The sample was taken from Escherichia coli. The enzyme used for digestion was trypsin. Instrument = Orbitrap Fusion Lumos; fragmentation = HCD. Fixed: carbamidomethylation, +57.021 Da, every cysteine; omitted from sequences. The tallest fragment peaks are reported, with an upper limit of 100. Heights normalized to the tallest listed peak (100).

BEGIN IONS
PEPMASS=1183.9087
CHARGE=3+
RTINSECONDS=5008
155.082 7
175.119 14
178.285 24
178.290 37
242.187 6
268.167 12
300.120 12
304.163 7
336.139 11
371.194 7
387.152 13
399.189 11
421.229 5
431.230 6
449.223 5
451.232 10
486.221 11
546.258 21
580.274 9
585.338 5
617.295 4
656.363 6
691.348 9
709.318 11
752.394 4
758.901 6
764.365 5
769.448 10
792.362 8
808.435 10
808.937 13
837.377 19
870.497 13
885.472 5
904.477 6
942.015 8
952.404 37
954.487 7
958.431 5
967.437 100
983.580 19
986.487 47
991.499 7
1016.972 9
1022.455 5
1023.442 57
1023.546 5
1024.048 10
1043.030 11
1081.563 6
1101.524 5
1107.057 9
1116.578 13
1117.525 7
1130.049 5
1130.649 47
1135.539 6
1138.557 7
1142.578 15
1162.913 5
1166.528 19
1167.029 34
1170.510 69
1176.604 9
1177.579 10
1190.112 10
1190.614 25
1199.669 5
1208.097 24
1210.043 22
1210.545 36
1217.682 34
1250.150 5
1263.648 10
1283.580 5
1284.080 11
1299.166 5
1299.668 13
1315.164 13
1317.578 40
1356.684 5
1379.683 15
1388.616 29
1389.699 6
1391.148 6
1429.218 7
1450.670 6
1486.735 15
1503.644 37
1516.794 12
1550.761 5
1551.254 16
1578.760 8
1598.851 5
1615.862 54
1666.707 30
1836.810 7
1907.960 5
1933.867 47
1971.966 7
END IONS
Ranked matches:
  MGFIEDVETIMAQIPEGHQTALFSATM[Oxidation]PEAIR, 0.99
Chemical formula: C155H245N39O50S3
Error: +1.5 ppm
Protein: ATP-dependent RNA helicase DeaD (deaD, Q8XA87)
Observed mass: 3548.704 Da
Stretches of unproven order: M1-F3, P15-L22, S24-M27, P28-I31
Peak labels: y1 at 175.119, y5 at 585.338, y9 at 991.499, y10 at 1138.557, y18 at 1971.966, y18^2 at 986.487, y19^2 at 1043.030, y20^2 at 1107.057, y21^2 at 1142.578, y22^2 at 1208.097, y24^2 at 1315.164, y25^2 at 1379.683, y26^2 at 1429.218, y27^2 at 1486.735, y28^2 at 1551.254, b3 at 336.139, b4 at 449.223, b7 at 792.362, b9 at 1022.455, b10 at 1135.539, b14 at 1578.760, y18-CH4SO at 1907.960, y18-CH4SO^2 at 954.487, b10-H2O at 1117.525, a4 at 421.229, a7 at 764.365, a14 at 1550.761
Probably mixed in: LLKGEDITLFSPSDVPGLYDAFFADQEEFER (3+), giving y2 at 304.163, y3 at 451.232, y4 at 580.274, b6 at 656.363, y5 at 709.318, b7 at 769.448, y6 at 837.377, b8 at 870.497, y7 at 952.404, b9 at 983.580, y8 at 1023.442, b10 at 1130.649, y9 at 1170.510, b11 at 1217.682, y10 at 1317.578, y11 at 1388.616, y12 at 1503.644, b14 at 1516.794, b15 at 1615.862, y13 at 1666.707, y15 at 1836.810, y16 at 1933.867